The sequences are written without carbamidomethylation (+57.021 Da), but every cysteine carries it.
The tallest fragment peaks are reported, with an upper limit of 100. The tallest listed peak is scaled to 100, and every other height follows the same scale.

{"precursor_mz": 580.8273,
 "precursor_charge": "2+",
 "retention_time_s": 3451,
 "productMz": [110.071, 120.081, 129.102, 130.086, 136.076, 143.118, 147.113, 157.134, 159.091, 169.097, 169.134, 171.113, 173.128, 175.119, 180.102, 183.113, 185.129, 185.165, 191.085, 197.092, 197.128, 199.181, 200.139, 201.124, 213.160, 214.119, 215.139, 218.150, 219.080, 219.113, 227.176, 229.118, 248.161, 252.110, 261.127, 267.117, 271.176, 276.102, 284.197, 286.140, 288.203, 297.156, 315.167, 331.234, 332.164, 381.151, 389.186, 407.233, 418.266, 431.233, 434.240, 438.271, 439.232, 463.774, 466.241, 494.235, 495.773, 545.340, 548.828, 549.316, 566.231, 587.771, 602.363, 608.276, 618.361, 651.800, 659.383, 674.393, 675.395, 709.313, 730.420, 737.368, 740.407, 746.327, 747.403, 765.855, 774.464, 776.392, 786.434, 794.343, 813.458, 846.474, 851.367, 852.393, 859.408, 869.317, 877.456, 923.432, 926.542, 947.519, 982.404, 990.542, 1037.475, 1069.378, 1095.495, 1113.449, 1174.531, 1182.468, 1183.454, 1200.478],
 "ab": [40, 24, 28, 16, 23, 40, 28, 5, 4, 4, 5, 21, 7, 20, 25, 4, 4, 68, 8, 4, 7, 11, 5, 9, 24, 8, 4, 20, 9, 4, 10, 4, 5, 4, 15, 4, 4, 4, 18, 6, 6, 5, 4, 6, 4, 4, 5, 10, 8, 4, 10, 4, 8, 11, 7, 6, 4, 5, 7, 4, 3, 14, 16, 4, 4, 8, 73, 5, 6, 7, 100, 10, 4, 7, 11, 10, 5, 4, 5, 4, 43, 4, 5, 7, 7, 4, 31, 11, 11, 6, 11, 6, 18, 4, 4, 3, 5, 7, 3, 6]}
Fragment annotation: 175.119 y1 +R, 288.203 y2 +L, 545.340 y5 +GSL, 602.363 y6 +G, 659.383 y7 +G, 730.420 y8 +A, 877.456 y9 +M(+15.99), 439.232 y9(2+), 990.542 y10 +I, 495.773 y10(2+), 171.113 b2 +GI, 284.197 b3 +I, 431.233 b4 +M(+15.99), 271.176 y2-NH3, 813.458 y9-CH4SO, 407.233 y9-CH4SO(2+), 926.542 y10-CH4SO, 463.774 y10-CH4SO(2+), 438.271 b5-CH4SO, 143.118 a2, 548.828 prec-CH4SO(2+), 276.102 int M(+15.99)AG, 332.164 int IM(+15.99)A, 389.186 int IM(+15.99)AG
Best candidate: GIIM(+15.99)AGGGSLLR
Est. probability: 99%
Lower-ranked matches: none
Modified residues: oxidation on M4
Chemical formula: C49H89N15O15S
Calculated monoisotopic mass: 1159.6383 Da
Share of listed intensity explained: 39%
Backbone bonds with an ion: 8 of 11
From protein: Cell shape-determining protein MreB (mreB, A0A857DM47)
Protein positions: 280-291
Observed mass: 1159.640 Da
Apparently also in the isolation window: VNTVEAIWTK (2+, m/z 580.82): 147.113 y1, 214.119 b2, 248.161 y2, 315.167 b3, 434.240 y3, 618.361 y5, 747.403 y6, 846.474 y7, 947.519 y8

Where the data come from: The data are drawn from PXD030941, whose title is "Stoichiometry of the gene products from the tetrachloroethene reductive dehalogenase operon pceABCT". organism=Dehalobacter restrictus. Protease for the digest: trypsin. The instrument in this experiment was Orbitrap Exploris 480; ions were fragmented by HCD.